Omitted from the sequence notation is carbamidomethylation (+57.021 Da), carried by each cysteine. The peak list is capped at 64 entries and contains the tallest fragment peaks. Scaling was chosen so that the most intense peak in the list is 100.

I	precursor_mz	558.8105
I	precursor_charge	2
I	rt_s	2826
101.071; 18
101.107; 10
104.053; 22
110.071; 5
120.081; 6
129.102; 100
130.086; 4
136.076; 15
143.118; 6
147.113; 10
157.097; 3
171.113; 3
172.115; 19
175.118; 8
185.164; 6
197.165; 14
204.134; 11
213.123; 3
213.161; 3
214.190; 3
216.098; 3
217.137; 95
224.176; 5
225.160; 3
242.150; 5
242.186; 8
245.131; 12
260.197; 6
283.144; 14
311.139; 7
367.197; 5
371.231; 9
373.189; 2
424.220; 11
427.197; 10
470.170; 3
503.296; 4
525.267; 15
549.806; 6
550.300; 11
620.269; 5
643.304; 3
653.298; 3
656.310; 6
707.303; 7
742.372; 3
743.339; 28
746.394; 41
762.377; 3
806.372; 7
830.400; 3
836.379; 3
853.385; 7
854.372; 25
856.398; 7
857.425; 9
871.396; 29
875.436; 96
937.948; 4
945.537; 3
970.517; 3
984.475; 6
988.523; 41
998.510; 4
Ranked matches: {"KIEWGSQIR": 0.99}
Modified residues: none; Formula: C50H81N15O14; Monoisotopic mass: 1115.6087 Da; Intensity explained: 32%; Observed mass: 1115.606 Da
Annotated peaks:
- imm. Q, 101.071
- a1, 101.107
- y1, 175.118
- a2, 214.190
- b2-18, 224.176
- b2-17, 225.160
- b2, 242.186
- b3, 371.231
- y4, 503.296
- precursor-18(2+), 549.806
- precursor-17(2+), 550.300
- y6, 746.394
- y7-18, 857.425
- y7, 875.436
- y8-18, 970.517
- y8, 988.523

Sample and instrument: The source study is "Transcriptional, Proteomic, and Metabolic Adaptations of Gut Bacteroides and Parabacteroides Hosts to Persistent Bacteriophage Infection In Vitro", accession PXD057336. Protease for the digest: trypsin. Instrument: Orbitrap Exploris 480, HCD.